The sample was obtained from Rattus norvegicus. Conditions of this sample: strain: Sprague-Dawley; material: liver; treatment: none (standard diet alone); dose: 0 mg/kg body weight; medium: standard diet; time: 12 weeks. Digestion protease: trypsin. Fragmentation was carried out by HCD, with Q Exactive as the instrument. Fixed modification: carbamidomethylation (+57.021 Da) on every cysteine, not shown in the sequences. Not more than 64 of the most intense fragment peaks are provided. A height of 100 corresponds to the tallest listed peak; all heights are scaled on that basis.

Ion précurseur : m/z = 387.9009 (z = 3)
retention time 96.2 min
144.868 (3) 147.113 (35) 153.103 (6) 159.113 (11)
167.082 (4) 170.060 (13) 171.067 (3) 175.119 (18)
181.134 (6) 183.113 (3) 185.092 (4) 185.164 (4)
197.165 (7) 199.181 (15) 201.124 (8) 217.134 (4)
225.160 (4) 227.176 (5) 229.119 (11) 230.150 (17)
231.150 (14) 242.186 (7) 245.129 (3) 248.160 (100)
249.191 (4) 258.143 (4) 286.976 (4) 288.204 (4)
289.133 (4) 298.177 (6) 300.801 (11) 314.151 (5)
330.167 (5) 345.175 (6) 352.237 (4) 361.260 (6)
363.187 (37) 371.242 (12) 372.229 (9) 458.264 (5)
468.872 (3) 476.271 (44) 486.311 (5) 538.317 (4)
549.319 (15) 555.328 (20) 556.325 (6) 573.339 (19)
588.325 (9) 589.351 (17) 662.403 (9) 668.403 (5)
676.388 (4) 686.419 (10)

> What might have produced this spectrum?
KLFPSLLDTK (confidence 99%)

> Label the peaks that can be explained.
147.113	y1
167.082	PS-H2O internal
183.113	SL-H2O internal
185.092	PS internal
199.181	LL-CO internal
201.124	SL internal
217.134	FP-CO internal
225.160	b2-NH3
227.176	LL internal
229.119	LD internal
230.150	y2-H2O
242.186	b2
245.129	FP internal
248.160	y2
298.177	PSL internal
330.167	LDT internal
345.175	y3-H2O
361.260	a3
363.187	y3
371.242	b3-H2O
372.229	b3-NH3
458.264	y4-H2O
476.271	y4
486.311	b4
555.328	b5-H2O
573.339	b5
589.351	y5
676.388	y6
686.419	b6

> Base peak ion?
It is y2 at m/z 248.160: the last 2 residues (TK), charge 1+.